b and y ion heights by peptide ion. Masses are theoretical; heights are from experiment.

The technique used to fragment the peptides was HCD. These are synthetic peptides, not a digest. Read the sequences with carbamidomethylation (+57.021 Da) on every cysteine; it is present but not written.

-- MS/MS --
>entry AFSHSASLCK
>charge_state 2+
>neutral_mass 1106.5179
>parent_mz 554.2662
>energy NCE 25
m/z | Height [%] | label
:--- | :--- | :---
147.113 | 17 | y(1)
219.113 | 16 | b(2)
306.145 | 6 | b(3)
307.143 | 22 | y(2)
401.697 | 44 | y(7) 2+
420.228 | 2 | y(3)
443.204 | 13 | b(4)
445.213 | 100 | y(8) 2+
507.260 | 10 | y(4)
518.748 | 32 | y(9) 2+
530.236 | 9 | b(5)
578.297 | 14 | y(5)
601.273 | 7 | b(6)
665.329 | 47 | y(6)
688.305 | 6 | b(7)
801.389 | 10 | b(8)
802.388 | 18 | y(7)
889.420 | 42 | y(8)
961.420 | 16 | b(9)

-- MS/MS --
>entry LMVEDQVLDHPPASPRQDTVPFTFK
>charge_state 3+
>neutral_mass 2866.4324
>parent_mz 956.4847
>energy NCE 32
m/z | Height [%] | label
:--- | :--- | :---
147.113 | 22 | y(1)
245.132 | 46 | b(2)
294.181 | 19 | y(2)
344.200 | 8 | b(3)
395.229 | 14 | y(3)
473.243 | 6 | b(4)
542.297 | 3 | y(4)
588.270 | 6 | b(5)
639.350 | 37 | y(5)
668.356 | 4 | y(11) 2+
711.872 | 4 | y(12) 2+
716.328 | 10 | b(6)
795.917 | 12 | y(14) 2+
815.397 | 9 | b(7)
815.401 | 9 | b(15) 2+
839.466 | 7 | y(7)
844.444 | 100 | y(15) 2+
912.973 | 36 | y(16) 2+
928.481 | 6 | b(8)
954.493 | 5 | y(8)
957.481 | 26 | b(17) 2+
970.487 | 14 | y(17) 2+
1014.994 | 7 | b(18) 2+
1027.029 | 19 | y(18) 2+
1043.508 | 8 | b(9)
1065.518 | 9 | b(19) 2+
1076.563 | 12 | y(19) 2+
1115.052 | 16 | b(20) 2+
1140.592 | 7 | y(20) 2+
1180.567 | 17 | b(10)
1198.106 | 7 | y(21) 2+
1237.113 | 6 | b(22) 2+
1262.627 | 15 | y(22) 2+
1312.161 | 13 | y(23) 2+
1377.681 | 11 | y(24) 2+
1590.828 | 5 | y(14)
1687.880 | 11 | y(15)

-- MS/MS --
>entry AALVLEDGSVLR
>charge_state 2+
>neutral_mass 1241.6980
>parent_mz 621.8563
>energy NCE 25
m/z | Height [%] | label
:--- | :--- | :---
143.081 | 5 | b(2)
175.119 | 4 | y(1)
256.166 | 62 | b(3)
288.203 | 3 | y(2)
355.234 | 37 | b(4)
387.271 | 2 | y(3)
388.201 | 1 | y(7) 2+
444.743 | 4 | y(8) 2+
468.318 | 12 | b(5)
474.303 | 3 | y(4)
494.277 | 5 | y(9) 2+
531.325 | 14 | y(5)
550.819 | 10 | y(10) 2+
586.338 | 1 | y(11) 2+
597.361 | 4 | b(6)
646.352 | 26 | y(6)
712.388 | 2 | b(7)
769.409 | 1 | b(8)
775.394 | 61 | y(7)
856.441 | 1 | b(9)
888.479 | 100 | y(8)
955.509 | 1 | b(10)
987.547 | 30 | y(9)
1068.594 | 1 | b(11)
1100.631 | 4 | y(10)

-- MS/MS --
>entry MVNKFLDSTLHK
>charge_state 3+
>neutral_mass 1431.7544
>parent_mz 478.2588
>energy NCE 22
m/z | Height [%] | label
:--- | :--- | :---
147.113 | 5 | y(1)
231.116 | 18 | b(2)
284.172 | 4 | y(2)
293.171 | 11 | y(5) 2+
345.159 | 1 | b(3)
350.685 | 5 | y(6) 2+
367.207 | 2 | b(6) 2+
397.256 | 3 | y(3)
424.720 | 8 | b(7) 2+
473.254 | 6 | b(4)
480.761 | 2 | y(8) 2+
498.303 | 4 | y(4)
544.809 | 6 | y(9) 2+
585.336 | 11 | y(5)
601.830 | 100 | y(10) 2+
620.323 | 6 | b(5)
643.832 | 6 | b(11) 2+
651.364 | 76 | y(11) 2+
700.362 | 16 | y(6)
733.407 | 3 | b(6)
813.446 | 5 | y(7)
848.433 | 5 | b(7)
960.515 | 6 | y(8)
1149.597 | 2 | b(10)

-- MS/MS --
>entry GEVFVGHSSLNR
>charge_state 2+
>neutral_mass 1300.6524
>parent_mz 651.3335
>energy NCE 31
m/z | Height [%] | label
:--- | :--- | :---
175.119 | 12 | y(1)
187.071 | 22 | b(2)
286.140 | 58 | b(3)
357.188 | 8 | y(6) 2+
385.699 | 11 | y(7) 2+
433.208 | 28 | b(4)
435.233 | 20 | y(8) 2+
489.278 | 10 | y(4)
508.767 | 34 | y(9) 2+
558.301 | 24 | y(10) 2+
576.310 | 23 | y(5)
713.369 | 24 | y(6)
770.390 | 100 | y(7)
869.459 | 41 | y(8)
1016.527 | 15 | y(9)

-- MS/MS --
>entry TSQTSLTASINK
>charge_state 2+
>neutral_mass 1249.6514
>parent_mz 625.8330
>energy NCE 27
m/z | Height [%] | label
:--- | :--- | :---
147.113 | 9 | y(1)
189.087 | 21 | b(2)
261.156 | 33 | y(2)
317.146 | 16 | b(3)
317.182 | 1 | y(6) 2+
374.240 | 9 | y(3)
418.193 | 19 | b(4)
461.272 | 31 | y(4)
467.764 | 1 | y(9) 2+
505.225 | 4 | b(5)
531.793 | 27 | y(10) 2+
532.309 | 38 | y(5)
575.309 | 8 | y(11) 2+
618.309 | 7 | b(6)
633.357 | 93 | y(6)
719.357 | 3 | b(7)
746.441 | 53 | y(7)
790.394 | 2 | b(8)
833.473 | 76 | y(8)
877.426 | 1 | b(9)
934.520 | 100 | y(9)
990.510 | 2 | b(10)
1062.579 | 21 | y(10)
1104.553 | 2 | b(11)
1149.611 | 4 | y(11)

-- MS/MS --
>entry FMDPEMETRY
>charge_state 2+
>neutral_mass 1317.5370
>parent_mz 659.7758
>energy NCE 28
m/z | Height [%] | label
:--- | :--- | :---
182.081 | 5 | y(1)
279.116 | 20 | b(2)
338.182 | 2 | y(2)
394.143 | 33 | b(3)
439.230 | 9 | y(3)
463.208 | 51 | y(7) 2+
491.196 | 1 | b(4)
520.721 | 16 | y(8) 2+
568.273 | 11 | y(4)
586.242 | 1 | y(9) 2+
620.238 | 1 | b(5)
699.313 | 17 | y(5)
751.279 | 1 | b(6)
828.356 | 10 | y(6)
880.322 | 1 | b(7)
925.408 | 100 | y(7)
981.369 | 1 | b(8)
1040.435 | 55 | y(8)
1137.470 | 1 | b(9)
1171.476 | 6 | y(9)

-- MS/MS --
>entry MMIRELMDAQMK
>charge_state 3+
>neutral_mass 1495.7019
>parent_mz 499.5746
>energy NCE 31
m/z | Height [%] | label
:--- | :--- | :---
147.113 | 16 | y(1)
263.088 | 7 | b(2)
266.640 | 1 | b(4) 2+
278.153 | 21 | y(2)
331.162 | 3 | b(5) 2+
387.704 | 1 | b(6) 2+
406.212 | 4 | y(3)
477.249 | 22 | y(4)
510.737 | 1 | b(8) 2+
532.273 | 2 | b(4)
561.276 | 9 | y(9) 2+
592.276 | 24 | y(5)
617.818 | 80 | y(10) 2+
661.316 | 10 | b(5)
683.338 | 100 | y(11) 2+
723.316 | 12 | y(6)
774.400 | 16 | b(6)
836.400 | 1 | y(7)
905.441 | 2 | b(7)
965.443 | 2 | y(8)
1020.468 | 1 | b(8)
1091.505 | 1 | b(9)
1219.563 | 3 | b(10)

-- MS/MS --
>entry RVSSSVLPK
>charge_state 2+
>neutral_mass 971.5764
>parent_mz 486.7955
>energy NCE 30
m/z | Height [%] | label
:--- | :--- | :---
147.113 | 9 | y(1)
244.166 | 89 | y(2)
308.674 | 1 | b(6) 2+
357.250 | 6 | y(3)
365.216 | 1 | b(7) 2+
413.743 | 1 | b(8) 2+
517.273 | 6 | b(5)
616.341 | 36 | b(6)
717.414 | 1 | y(7)
729.425 | 100 | b(7)
816.483 | 1 | y(8)